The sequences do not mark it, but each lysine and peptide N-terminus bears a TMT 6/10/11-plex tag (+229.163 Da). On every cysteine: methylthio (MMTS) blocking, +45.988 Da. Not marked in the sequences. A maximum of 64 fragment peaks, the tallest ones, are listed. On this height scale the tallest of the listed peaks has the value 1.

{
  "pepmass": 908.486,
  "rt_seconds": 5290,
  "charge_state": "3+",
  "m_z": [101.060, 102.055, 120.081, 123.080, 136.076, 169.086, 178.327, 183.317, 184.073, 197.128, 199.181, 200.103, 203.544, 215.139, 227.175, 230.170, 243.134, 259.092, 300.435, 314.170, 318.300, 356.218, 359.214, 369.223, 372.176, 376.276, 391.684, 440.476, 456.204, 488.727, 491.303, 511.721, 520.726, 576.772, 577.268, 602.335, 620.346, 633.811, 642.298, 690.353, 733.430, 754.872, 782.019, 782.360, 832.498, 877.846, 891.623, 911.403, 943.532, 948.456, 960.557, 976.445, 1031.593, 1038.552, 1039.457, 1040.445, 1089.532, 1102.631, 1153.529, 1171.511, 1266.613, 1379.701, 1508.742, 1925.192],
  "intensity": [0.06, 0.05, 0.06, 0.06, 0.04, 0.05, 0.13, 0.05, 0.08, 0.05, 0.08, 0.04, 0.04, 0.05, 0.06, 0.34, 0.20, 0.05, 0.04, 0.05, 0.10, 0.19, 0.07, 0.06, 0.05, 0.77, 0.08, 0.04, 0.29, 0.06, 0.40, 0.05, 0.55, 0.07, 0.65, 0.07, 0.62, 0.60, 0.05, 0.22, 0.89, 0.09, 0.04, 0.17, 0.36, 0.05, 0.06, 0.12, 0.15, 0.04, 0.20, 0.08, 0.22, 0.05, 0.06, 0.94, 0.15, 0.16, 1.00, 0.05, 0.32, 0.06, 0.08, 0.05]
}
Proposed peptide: Q[+0.9840]FEM[+15.9949]EELILELAAQVLEDK (confidence 0.99)
Mods: deamidation on Q1 and oxidation on M4; Intensity explained: 67%; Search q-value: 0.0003; From protein: Calsequestrin-1 (Casq1, O09165); Position in protein: 84-102; Organism: Mus musculus; Observed mass: 2722.436 Da; Residues whose order the peaks leave open: F2-M4
Peaks accounted for: 376.276: y1, 491.303: y2, 620.346: y3, 733.430: y4, 832.498: y5, 960.557: y6, 1031.593: y7, 1102.631: y8, 359.214: b1, 782.360: b4, 911.403: b5, 1040.445: b6, 1153.529: b7, 1266.613: b8, 1379.701: b9, 1508.742: b10, 602.335: y3-H2O, 943.532: y6-NH3, 976.445: b6-CH4SO, 1089.532: b7-CH4SO, 199.181: LI-CO internal, 200.103: AQ internal, 215.139: EL-CO internal, 227.175: LI internal, 243.134: EL internal, 259.092: EE internal, 314.170: ELA internal, 356.218: ELI internal, 372.176: EEL internal, 102.055: imm. E, 120.081: imm. F, 230.170: tag ion

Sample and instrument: The biological source of the sample is Mus musculus. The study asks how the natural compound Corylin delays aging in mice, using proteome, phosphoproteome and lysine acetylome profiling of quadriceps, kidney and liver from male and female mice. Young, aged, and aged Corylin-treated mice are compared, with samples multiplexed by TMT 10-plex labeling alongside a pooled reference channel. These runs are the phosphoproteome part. Experimental condition: strain: C57BL/6J; material: quadriceps muscle; extract: TiO2 phosphopeptide enrichment (acetyl-lysine flow-through); sex: male; mixed groups: young, aged, aged + Corylin, pooled reference. The digest was prepared with trypsin. Spectrometer: Orbitrap Fusion Lumos.